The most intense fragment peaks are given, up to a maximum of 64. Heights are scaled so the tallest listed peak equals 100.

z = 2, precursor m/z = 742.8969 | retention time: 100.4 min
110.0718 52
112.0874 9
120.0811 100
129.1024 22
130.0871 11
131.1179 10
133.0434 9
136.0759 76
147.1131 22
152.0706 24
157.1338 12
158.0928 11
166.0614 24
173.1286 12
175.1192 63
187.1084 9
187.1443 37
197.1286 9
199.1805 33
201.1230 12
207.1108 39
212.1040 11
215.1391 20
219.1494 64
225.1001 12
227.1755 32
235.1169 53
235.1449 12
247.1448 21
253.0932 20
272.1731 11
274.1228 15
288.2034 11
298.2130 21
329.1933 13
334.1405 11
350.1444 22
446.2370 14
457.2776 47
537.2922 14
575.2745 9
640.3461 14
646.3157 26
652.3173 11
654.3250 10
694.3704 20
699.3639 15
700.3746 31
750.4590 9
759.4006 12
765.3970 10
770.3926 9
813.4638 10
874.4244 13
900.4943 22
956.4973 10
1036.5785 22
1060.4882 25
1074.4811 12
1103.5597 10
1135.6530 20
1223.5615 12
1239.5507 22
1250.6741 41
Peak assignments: 175.1192 -> y1 | 288.2034 -> y2 | 1036.5785 -> y9 | 1135.6530 -> y10 | 1250.6741 -> y11 | 694.3704 -> y12++ | 235.1169 -> b2 | 350.1444 -> b3 | 158.0928 -> y1-NH3 | 110.0718 -> imm. H | 112.0874 -> imm. R-NH3 | 136.0759 -> imm. Y
Possible identities:
- PHDVNTALSVYLR (90%)
PTMs: none; Theoretical neutral mass: 1483.7783 Da; Precursor error: +0.6 ppm; Explained intensity: 28%; Bonds covered: 6 of 12; Measured neutral mass: 1483.779 Da
Likely also present: SFADYSIGVNTPGR (2+, m/z 742.37): 329.1933 -> y3 | 700.3746 -> y7 | 813.4638 -> y8 | 900.4943 -> y9

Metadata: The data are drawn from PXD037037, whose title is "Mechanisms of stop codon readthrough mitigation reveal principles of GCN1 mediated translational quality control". Species listed for the study: Caenorhabditis elegans and Homo sapiens. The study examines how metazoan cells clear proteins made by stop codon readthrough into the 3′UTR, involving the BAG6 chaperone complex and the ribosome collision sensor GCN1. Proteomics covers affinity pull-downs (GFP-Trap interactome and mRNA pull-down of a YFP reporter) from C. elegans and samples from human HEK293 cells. For digestion, trypsin was used. Acquisition details: instrument Q Exactive HF, fragmentation HCD.